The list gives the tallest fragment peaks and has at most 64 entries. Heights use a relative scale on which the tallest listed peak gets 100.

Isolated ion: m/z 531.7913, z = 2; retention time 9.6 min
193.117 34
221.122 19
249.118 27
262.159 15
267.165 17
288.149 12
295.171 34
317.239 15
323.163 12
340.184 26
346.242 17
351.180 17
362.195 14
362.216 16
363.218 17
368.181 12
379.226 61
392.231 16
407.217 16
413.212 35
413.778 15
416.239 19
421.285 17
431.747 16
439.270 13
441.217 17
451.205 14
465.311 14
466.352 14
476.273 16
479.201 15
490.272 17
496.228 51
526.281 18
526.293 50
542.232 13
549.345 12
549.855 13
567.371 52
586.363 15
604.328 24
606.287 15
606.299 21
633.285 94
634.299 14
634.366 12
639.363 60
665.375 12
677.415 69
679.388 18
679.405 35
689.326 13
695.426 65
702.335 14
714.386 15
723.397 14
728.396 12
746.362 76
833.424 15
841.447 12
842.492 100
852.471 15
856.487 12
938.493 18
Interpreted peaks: 842.49 -> y7, 633.29 -> b4, 746.36 -> b5, 695.43 -> y6, 567.37 -> y5, 496.23 -> b3, 526.28 -> FQHL internal, 479.20 -> b3-NH3, 841.45 -> b6-H2O
Matches: {"[Carbamidomethyl]-YFQHLLGK": "high"}
Modifications: carbamidomethylation on the N-terminus; Precursor mass error: +2.1 ppm; Explained intensity: 30%; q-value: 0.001; Source protein: Hypoxia up-regulated protein 1 (Hyou1, Q9JKR6); Location: 99-106; Residues the ladder does not order: L6-K8

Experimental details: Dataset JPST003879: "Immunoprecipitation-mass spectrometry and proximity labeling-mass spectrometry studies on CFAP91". The sample originates from Mus musculus. The study asks which proteins interact with or lie close to the radial spoke 3 protein CFAP91 in mouse testis and sperm. Testis lysates from wild-type mice and from Cfap91 knockout mice rescued with a CFAP91-BioID2-3xFLAG transgene were immunoprecipitated with anti-FLAG. Sperm from the same genotypes were biotin-labelled and streptavidin pull-downs were analysed by LC-MS/MS. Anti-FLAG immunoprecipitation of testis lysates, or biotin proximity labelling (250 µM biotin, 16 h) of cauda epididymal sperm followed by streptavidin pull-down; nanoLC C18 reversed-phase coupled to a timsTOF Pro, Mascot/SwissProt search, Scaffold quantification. Sample conditions: method: nanoLC-MS/MS, timsTOF Pro. The proteins underwent trypsin digestion.